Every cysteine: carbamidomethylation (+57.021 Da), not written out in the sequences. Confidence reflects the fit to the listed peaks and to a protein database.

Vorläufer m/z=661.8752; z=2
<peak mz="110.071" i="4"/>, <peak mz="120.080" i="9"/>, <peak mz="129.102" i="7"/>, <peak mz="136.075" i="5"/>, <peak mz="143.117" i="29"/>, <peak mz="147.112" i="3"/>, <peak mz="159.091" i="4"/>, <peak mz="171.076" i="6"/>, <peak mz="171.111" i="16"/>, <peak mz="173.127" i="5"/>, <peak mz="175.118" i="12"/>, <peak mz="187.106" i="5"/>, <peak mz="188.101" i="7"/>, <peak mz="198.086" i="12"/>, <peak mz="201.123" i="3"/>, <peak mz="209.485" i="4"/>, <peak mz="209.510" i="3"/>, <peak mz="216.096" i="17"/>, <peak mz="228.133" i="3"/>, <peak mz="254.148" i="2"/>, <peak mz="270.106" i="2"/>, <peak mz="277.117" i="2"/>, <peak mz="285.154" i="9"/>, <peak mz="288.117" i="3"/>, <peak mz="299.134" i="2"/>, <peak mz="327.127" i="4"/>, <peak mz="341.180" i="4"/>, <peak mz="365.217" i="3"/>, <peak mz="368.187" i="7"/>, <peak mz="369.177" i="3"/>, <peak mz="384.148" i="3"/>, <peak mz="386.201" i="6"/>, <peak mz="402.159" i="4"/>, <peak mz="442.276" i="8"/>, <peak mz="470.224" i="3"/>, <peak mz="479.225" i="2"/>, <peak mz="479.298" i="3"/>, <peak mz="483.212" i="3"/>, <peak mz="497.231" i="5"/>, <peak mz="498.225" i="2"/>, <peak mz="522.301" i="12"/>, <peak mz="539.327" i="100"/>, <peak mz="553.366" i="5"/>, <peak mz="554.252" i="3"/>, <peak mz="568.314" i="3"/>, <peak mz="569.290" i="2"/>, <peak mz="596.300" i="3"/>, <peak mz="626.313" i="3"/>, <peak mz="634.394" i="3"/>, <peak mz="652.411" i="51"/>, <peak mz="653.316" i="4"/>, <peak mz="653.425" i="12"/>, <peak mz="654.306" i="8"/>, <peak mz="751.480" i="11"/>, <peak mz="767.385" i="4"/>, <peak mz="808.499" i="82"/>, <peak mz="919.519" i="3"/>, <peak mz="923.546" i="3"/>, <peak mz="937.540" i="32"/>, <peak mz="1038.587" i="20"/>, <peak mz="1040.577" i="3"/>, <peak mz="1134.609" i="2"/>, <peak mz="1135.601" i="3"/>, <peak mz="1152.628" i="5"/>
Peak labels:
143.117 → a2
171.111 → b2
175.118 → y1
188.101 → internal NT-CO
198.086 → internal NT-H2O
216.096 → internal NT
228.133 → internal LN
270.106 → internal TEG-H2O
285.154 → b3
288.117 → internal TEG
365.217 → internal LPGP
368.187 → b4-H2O
369.177 → b4-NH3
386.201 → b4
402.159 → internal NTEG
442.276 → y4
497.231 → b5-H2O
522.301 → y5-NH3
539.327 → y5
554.252 → b6-H2O
652.411 → y6
653.316 → b7-H2O
654.306 → b7-NH3
751.480 → y7
767.385 → b8-NH3
808.499 → y8
937.540 → y9
1038.587 → y10
1135.601 → y11-NH3
1152.628 → y11
Top candidate: GLNTEGVLPGPLR [99%]
Mods: none
Theoretical neutral mass: 1321.7354 Da
Precursor error: +0.3 ppm
Backbone bonds with an ion: 9 of 12
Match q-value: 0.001
Neutral mass: 1321.736 Da
Order not fixed by the main ion series: G1-L2, G10-L12

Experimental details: Proteolysis: trypsin. Which instrument? Q Exactive HF-X.